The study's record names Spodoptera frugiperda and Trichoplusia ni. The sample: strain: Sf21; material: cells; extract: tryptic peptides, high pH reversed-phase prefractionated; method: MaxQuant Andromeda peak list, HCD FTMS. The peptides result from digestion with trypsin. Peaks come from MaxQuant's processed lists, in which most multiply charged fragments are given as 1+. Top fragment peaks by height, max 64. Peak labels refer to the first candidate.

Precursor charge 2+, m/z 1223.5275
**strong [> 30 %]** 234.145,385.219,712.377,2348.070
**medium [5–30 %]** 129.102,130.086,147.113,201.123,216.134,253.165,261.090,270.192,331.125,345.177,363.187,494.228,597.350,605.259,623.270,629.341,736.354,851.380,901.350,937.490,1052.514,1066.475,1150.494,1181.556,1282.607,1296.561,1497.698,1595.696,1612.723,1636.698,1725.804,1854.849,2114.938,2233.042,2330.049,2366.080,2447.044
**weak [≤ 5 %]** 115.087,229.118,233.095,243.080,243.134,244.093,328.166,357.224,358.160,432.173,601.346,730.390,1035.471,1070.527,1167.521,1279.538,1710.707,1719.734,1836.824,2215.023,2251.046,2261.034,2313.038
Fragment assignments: y1 +K at 147.113; y10 at 1150.494; y11 +E at 1279.538; b2 +RI at 270.192; b3 +S at 357.224; b10 at 1167.521; b11 +E at 1296.561; y1-H2O at 129.102; y1-NH3 at 130.086; b2-NH3 at 253.165
Proposed peptide: RISM(ox)VSM(ox)NSEESAESERNDDK [0.90]
Modified residues: oxidation on M4 and oxidation on M7 | Elemental formula: C93H156N30O43S2 | Monoisotopic mass: 2445.0384 Da | Mass error: +0.8 ppm | Backbone bonds with an ion: 5 of 20 | Precursor neutral mass: 2445.040 Da | Order not fixed by the main ion series: R1-I2, M4-E10, S12-D20